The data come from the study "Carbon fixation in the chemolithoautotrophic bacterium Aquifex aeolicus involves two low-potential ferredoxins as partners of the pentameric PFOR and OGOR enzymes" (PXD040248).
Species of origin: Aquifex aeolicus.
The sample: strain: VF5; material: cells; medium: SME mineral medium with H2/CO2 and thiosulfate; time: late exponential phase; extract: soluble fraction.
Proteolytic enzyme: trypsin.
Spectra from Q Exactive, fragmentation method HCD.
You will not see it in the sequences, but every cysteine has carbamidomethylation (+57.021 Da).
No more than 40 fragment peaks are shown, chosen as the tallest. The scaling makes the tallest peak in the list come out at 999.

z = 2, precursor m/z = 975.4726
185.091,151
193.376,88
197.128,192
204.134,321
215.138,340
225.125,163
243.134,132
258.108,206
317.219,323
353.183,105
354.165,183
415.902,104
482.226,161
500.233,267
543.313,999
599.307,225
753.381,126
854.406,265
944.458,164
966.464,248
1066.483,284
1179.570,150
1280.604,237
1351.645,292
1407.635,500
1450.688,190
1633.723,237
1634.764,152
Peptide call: EIEQVATISANNDPEIGK and a sodium ion in place of a proton (+21.982 Da), position not fixed by the fragments 0.90
From protein: Chaperonin GroEL (groEL, O67943); Protein's organism: Aquifex aeolicus
Interpreted peaks: y5 = 543.313; b13 = 1407.635; a2 = 215.138; y3 = 317.219; y2 = 204.134; y13 = 1351.645; y10 = 1066.483; b4 = 500.233; y16++ = 854.406; precursor-H2O++ = 966.464; b15 = 1633.723; y12 = 1280.604; b5 = 599.307; EQ internal = 258.108; y14 = 1450.688; b3-H2O = 354.165; b2-H2O = 225.125; b4-H2O = 482.226; y11 = 1179.570; b2 = 243.134; b7-H2O = 753.381